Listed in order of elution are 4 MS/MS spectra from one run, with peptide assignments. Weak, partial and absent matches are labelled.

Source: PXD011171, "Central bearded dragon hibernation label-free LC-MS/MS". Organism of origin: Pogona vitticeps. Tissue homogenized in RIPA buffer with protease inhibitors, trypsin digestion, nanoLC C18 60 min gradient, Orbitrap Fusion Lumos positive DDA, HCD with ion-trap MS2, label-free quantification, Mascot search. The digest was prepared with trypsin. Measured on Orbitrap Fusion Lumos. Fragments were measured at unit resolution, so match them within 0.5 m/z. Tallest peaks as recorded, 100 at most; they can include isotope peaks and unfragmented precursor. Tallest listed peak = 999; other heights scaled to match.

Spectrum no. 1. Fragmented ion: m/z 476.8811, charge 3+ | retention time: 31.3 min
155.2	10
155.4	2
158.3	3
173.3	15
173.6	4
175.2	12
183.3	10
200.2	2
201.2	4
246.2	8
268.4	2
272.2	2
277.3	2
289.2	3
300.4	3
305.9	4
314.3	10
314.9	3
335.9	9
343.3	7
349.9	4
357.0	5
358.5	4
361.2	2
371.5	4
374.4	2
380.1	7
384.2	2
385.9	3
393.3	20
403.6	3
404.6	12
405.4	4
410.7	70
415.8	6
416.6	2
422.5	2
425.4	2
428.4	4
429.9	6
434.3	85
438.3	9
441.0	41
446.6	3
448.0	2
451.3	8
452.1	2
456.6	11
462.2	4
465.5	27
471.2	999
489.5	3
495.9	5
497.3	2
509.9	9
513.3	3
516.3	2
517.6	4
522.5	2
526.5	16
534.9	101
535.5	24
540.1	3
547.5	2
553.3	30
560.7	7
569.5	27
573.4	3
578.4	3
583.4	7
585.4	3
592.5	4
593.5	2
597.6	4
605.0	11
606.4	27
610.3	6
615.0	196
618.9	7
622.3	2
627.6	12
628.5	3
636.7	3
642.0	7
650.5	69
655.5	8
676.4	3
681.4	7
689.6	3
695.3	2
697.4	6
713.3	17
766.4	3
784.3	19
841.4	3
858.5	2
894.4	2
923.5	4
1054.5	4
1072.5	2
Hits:
1. EAC(+57.02)KRAC(+57.02)C(+57.02)FAR (confidence 0.99)
Modified residues: carbamidomethylation on C3, carbamidomethylation on C7 and carbamidomethylation on C8
Elemental formula: C56H93N21O17S3
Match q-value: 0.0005
Observed mass: 1427.621 Da
Residues the ladder does not order: K4-C7, C8-R11
Peak annotations:
553.3	y4
534.9	y8++
615.0	y9++
650.5	y10++
434.3	y10+++

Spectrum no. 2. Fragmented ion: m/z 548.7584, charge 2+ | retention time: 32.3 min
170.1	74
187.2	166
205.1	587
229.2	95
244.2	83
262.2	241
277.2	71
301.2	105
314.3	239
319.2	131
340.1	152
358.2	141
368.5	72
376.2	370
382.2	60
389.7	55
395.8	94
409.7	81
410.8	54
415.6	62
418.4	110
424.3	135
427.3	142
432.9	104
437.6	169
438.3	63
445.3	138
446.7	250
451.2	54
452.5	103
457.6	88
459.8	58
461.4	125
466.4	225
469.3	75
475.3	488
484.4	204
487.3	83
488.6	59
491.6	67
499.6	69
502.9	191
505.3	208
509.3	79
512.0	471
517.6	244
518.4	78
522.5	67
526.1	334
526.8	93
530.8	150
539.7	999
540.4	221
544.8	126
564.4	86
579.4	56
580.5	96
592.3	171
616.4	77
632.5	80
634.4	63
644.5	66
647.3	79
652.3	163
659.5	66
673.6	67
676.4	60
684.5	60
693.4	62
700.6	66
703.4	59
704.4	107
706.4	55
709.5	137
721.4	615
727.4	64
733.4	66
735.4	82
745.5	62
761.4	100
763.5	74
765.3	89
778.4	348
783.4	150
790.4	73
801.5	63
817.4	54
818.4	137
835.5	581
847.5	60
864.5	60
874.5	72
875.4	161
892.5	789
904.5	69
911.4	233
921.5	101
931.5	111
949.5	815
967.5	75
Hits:
1. (+42.01)-MASFIEGGSR (confidence 0.60)
2. (+42.01)-MASIFEGGSR (confidence 0.40)
The order of two neighbouring residues is in doubt.
Observed mass: 1095.502 Da
Peak annotations under the best match:
262.2	y2
319.2	y3
376.2	y4
505.3	y5
765.3	y7
592.3	b5
721.4	b6
778.4	b7
835.5	b8
358.2	y4-H2O
487.3	y5-H2O
314.3	b3-H2O
703.4	b6-H2O
817.4	b8-H2O
904.5	b9-H2O
451.2	a4
539.7	precursor-H2O++

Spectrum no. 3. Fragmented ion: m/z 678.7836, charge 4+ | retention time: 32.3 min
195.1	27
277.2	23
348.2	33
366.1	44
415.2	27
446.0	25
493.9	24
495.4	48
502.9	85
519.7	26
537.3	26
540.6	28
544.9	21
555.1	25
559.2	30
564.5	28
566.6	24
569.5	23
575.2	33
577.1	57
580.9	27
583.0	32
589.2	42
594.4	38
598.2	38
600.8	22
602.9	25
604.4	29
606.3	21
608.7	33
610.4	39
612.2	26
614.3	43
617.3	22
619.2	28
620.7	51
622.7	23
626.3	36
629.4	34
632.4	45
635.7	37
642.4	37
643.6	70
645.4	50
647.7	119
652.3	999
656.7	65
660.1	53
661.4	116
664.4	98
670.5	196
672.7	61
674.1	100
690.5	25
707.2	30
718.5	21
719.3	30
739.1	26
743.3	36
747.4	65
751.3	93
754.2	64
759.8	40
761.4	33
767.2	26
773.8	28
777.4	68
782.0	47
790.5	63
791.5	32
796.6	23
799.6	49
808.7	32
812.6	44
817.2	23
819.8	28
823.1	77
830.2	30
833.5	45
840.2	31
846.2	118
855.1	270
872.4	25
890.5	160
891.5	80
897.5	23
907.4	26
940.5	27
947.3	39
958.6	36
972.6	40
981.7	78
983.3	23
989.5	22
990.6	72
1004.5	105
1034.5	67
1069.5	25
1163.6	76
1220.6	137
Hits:
1. KM(+15.99)EDC(+57.02)APADSRESSQPC(+57.02)ATDSEKP (confidence 0.99)
Modified residues: oxidation on M2, carbamidomethylation on C5 and carbamidomethylation on C17
Elemental formula: C105H170N32O46S3
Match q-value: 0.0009
Observed mass: 2711.105 Da
Residues the ladder does not order: K1-A6, P7-D9, S10-Q15, C17-P24
Peak annotations:
907.4	y8
1004.5	y9
502.9	y9++
751.3	b6
1034.5	b9
855.1	b15++
890.5	y8-NH3
652.3	a5
891.5	y8-NH3 13C

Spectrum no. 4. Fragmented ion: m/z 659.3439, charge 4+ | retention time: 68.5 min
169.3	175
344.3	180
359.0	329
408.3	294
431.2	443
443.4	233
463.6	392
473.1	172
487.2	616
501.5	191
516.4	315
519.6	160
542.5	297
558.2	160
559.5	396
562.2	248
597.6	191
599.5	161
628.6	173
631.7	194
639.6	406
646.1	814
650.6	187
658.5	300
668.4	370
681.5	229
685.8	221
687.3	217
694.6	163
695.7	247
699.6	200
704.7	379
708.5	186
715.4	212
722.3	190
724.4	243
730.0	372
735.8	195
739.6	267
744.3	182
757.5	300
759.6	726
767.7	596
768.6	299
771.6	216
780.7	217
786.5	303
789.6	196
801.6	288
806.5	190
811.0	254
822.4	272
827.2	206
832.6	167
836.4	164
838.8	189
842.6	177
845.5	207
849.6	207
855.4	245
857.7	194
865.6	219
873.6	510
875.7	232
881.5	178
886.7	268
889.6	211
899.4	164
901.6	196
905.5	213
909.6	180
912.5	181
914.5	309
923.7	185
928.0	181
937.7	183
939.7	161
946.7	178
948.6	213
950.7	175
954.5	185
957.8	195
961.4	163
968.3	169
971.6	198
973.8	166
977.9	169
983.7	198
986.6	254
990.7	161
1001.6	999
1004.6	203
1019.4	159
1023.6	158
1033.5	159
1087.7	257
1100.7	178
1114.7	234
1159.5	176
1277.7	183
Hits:
1. VPFVVGSAEDVQEYLSFVQKHQK (confidence 0.99)
Modified residues: none
Elemental formula: C121H184N30O36
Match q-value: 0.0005
Observed mass: 2633.346 Da
Residues the ladder does not order: V1-F3, V5-G6, S7-A8, E9-V11, Q12-E13, L15-S16, F17-V18, Q19-K23
Peak annotations:
668.4	y5
914.5	y7
1114.7	y9
1277.7	y10
639.6	y10++
939.7	y15++
344.3	b3
443.4	b4
599.5	b6
757.5	b8
1100.7	b11
739.6	b8-H2O
169.3	a2
501.5	y8++ or b10++
767.7	y6 or y12++
1001.6	y8 or b10